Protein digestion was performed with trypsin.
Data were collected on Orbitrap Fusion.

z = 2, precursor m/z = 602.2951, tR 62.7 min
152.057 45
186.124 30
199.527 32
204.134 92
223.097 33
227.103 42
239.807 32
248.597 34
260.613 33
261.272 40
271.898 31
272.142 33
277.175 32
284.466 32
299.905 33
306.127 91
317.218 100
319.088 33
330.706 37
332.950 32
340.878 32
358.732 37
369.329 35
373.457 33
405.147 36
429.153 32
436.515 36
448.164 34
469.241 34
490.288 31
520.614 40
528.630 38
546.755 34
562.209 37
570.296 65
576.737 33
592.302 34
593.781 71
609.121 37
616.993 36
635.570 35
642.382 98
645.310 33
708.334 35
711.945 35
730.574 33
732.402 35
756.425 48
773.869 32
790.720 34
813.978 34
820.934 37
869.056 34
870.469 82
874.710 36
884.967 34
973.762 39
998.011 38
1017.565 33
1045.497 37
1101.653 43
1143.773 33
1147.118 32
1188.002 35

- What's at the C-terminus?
  Lysine, K.

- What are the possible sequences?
  1. M[+15.9949]WNNPEVLGK (confident)

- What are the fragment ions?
  y2 = 204.13, y3 = 317.22, y6 = 642.38, y7 = 756.43, y8 = 870.47, b3 = 448.16, b4 = 562.21, y2-H2O = 186.12, a2 = 306.13, precursor-CH4SO^2 = 570.30, precursor-NH3^2 = 593.78

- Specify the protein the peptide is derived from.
  STI1/HOP DP domain-containing protein (CHLRE_03g173350v5, A0A2K3DX75), residues 202 to 211.

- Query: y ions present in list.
  y2, y3, y6, y7 and y8.